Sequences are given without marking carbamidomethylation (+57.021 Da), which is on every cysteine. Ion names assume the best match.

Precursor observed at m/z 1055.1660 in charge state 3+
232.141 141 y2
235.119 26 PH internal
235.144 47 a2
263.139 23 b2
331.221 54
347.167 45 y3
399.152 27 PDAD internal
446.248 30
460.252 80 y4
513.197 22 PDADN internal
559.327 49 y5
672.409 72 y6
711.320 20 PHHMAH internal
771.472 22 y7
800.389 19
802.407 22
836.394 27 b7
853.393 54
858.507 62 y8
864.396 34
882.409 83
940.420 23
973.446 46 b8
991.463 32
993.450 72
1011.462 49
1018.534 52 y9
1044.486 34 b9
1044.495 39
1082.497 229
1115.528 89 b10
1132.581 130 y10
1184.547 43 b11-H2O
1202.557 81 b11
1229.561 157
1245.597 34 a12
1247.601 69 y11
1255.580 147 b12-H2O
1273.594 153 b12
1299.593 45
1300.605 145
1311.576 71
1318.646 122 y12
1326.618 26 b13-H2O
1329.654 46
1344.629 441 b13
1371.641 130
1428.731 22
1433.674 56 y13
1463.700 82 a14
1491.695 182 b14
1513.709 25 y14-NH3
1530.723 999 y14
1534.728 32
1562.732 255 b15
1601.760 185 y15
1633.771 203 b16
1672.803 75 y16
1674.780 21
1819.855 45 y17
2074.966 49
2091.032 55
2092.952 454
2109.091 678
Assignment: YVPHHMAHAASAAFAAPDADNCSVLVLDGR
Match confidence: 0.99
Mods: only the fixed ones | Elemental formula: C137H207N41O42S2 | Share of listed intensity explained: 62% | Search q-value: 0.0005 | Protein: Decarbamoylnovobiocin carbamoyltransferase (novN, A0ABY3YVV6) | Protein positions: 121-150 | Species: Streptomyces rimosus | Neutral mass: 3162.476 Da | Stretches of unproven order: Y1-V2, P3-A7, G29-R30

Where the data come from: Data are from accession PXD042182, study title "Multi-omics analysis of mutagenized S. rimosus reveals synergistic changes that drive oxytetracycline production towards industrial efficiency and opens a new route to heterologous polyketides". This sample is of Streptomyces rimosus subsp. rimosus origin. Sample details: material: cells. Proteins were cut into peptides with trypsin. Note that the instrument was Q Exactive HF. The peak lists were processed by MaxQuant, which moves fragments of known charge to their 1+ m/z.